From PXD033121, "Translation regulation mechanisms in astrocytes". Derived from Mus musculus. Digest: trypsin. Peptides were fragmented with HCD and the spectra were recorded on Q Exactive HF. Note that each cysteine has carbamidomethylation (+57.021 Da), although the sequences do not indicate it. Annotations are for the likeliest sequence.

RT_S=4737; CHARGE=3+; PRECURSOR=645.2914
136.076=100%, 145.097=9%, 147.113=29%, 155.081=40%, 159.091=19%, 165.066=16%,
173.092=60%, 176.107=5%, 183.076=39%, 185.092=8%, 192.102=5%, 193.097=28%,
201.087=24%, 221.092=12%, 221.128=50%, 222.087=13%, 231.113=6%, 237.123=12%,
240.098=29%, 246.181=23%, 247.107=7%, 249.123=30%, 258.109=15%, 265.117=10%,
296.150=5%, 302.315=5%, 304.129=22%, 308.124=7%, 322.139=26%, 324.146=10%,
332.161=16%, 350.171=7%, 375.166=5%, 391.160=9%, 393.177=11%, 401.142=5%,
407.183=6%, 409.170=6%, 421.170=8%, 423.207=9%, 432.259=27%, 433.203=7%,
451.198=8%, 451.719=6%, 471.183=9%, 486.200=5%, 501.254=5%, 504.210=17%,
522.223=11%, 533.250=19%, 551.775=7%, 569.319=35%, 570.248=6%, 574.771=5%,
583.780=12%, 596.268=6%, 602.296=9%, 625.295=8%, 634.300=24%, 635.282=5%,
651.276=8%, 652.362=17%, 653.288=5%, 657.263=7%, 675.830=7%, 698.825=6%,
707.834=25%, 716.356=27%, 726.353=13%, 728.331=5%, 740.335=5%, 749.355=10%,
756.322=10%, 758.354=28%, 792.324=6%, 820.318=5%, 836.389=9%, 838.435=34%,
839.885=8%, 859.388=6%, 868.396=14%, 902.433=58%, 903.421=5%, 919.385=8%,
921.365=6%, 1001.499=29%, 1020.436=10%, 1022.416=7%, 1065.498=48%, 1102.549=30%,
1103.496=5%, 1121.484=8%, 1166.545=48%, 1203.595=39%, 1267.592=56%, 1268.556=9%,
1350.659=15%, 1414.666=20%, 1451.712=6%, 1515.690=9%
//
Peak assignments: y1 +K at 147.113 | y2 +V at 246.181 | y3 +W at 432.259 | y4 +H at 569.319 | b2 +(+42.01)-AS at 201.087 | b3 +G at 258.109 | b4 +Y at 421.170 | b5 +T at 522.223 | b2-18 at 183.076 | b3-18 at 240.098 | b5-18 at 504.210 | b6-18 at 651.276 | a2 at 173.092 | a4 at 393.177 | int GYT-18 at 304.129 | int SGY at 308.124 | int GYT at 322.139 | int TFT-18 at 332.161 | int TFT at 350.171 | int SGYT at 409.170 | Imm-Y at 136.076 | Imm-W at 159.091
Top candidate: (+42.01)-ASGYTFTDYWMHWVK (confidence 90%)
Mods: acetylation on the N-terminus | Molecular formula: C93H120N20O24S | Calculated monoisotopic mass: 1932.8505 Da | Precursor error: +1.0 ppm | Explained intensity: 33% | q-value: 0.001 | Protein match: Anti-CD30 moab Ki-4 scFv (A2IXM7) | Protein's organism: Mus musculus | Measured neutral mass: 1932.852 Da